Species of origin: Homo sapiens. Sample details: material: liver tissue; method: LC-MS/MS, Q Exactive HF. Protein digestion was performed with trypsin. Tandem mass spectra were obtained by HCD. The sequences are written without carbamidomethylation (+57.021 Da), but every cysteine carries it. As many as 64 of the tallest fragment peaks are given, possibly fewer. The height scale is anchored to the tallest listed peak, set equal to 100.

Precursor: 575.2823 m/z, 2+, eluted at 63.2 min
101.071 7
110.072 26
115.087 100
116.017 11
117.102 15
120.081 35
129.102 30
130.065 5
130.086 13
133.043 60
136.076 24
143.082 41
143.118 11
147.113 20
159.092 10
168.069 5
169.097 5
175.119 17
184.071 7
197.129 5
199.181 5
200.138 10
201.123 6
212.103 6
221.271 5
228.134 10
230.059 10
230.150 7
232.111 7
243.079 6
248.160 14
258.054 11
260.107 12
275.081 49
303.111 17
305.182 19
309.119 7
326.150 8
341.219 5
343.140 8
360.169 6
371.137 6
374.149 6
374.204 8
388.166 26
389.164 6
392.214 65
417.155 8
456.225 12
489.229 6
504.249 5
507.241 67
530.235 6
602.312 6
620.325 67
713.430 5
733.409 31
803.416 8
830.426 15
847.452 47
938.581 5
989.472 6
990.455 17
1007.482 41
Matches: {"(+43.01)-VCNLIDSGTK": "99%"}
Mods: carbamylation on the N-terminus
Molecular formula: C46H80N14O18S
Theoretical neutral mass: 1148.5496 Da
Precursor mass error: +0.4 ppm
Species: Homo sapiens
Observed mass: 1148.550 Da
Peak assignments: 115.09 = a1; 620.33 = y6; 507.24 = y5; 392.21 = y4; 133.04 = immonium C(cam); 275.08 = internal CN; 847.45 = y8; 1007.48 = y9; 143.08 = b1; 733.41 = y7; 129.10 = y1-H2O; 388.17 = internal CNL; 147.11 = y1; 305.18 = y3; 303.11 = b2; 990.46 = y9-NH3; 830.43 = y8-NH3; 248.16 = y2; 130.09 = y1-NH3; 228.13 = internal NL; 200.14 = internal NL-CO; 374.20 = y4-H2O; 417.16 = b3; 230.15 = y2-H2O; 489.23 = y5-H2O; 530.24 = b4; 989.47 = y9-H2O; 602.31 = y6-H2O; 389.16 = a3; 341.22 = internal NLI; 504.25 = y9++